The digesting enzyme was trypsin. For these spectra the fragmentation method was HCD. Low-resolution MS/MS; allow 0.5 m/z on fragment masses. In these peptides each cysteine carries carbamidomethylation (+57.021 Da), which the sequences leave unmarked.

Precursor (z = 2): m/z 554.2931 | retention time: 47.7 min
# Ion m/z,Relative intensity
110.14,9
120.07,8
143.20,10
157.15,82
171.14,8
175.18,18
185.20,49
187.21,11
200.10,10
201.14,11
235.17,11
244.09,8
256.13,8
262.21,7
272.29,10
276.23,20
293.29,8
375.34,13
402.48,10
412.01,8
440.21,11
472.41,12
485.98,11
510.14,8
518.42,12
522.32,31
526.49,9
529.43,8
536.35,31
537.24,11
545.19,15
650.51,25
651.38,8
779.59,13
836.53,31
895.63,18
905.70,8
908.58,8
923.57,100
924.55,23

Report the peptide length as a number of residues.
Number of residues: 10.

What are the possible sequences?
- ALSGEQFVTR [secure, 99%]

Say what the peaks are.
y(8) 923.57
a(2) 157.15
b(2) 185.20
y(4) 522.32
y(7) 836.53
y(5) 650.51
y(8) M+1 924.55
y(2) 276.23
y(1) 175.18
parent-18^2 545.19
y(3) 375.34
y(6) 779.59
b(5)-18 440.21
b(3) 272.29
y(5) M+1 651.38
F immonium 120.07
y(9)-18^2 510.14

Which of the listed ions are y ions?
y1, y2, y3, y4, y5, y6, y7 and y8.